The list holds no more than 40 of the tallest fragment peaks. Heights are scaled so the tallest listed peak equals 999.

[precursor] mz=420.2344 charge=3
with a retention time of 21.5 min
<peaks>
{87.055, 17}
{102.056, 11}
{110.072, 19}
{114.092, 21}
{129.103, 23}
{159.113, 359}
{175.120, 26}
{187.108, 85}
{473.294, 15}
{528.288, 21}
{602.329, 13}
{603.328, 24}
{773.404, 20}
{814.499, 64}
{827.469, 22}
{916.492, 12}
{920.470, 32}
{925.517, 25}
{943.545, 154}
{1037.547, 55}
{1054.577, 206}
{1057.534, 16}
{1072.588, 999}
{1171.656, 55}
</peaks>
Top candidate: SVEEQIKRNR
Posterior probability: 0.99
Modified residues: none
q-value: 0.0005
Source protein: LIM domain and actin-binding protein 1 (LIMA1, Q9UHB6)
Location: 741-750
Neutral mass: 1257.681 Da
Identified fragments:
<peaks>
{87.055, 17} = imm. N
{102.056, 11} = imm. E
{110.072, 19} = none
{114.092, 21} = none
{129.103, 23} = none
{159.113, 359} = a2
{175.120, 26} = y1
{187.108, 85} = b2
{473.294, 15} = none
{528.288, 21} = y8-NH3++
{602.329, 13} = none
{603.328, 24} = none
{773.404, 20} = none
{814.499, 64} = y6
{827.469, 22} = none
{916.492, 12} = none
{920.470, 32} = none
{925.517, 25} = none
{943.545, 154} = y7
{1037.547, 55} = none
{1054.577, 206} = y8-H2O
{1057.534, 16} = none
{1072.588, 999} = y8
{1171.656, 55} = y9
</peaks>
Likely co-fragmented peptide: EAHFGGADAARR/3 at m/z 419.88, with y4 473.294, y8 773.404, y9 920.470, y10 1057.534

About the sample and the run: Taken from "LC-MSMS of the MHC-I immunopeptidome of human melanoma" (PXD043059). In terms of species, the sample is from Homo sapiens. No protease digestion was performed before the peptides were measured. MS/MS acquired on orbitrap.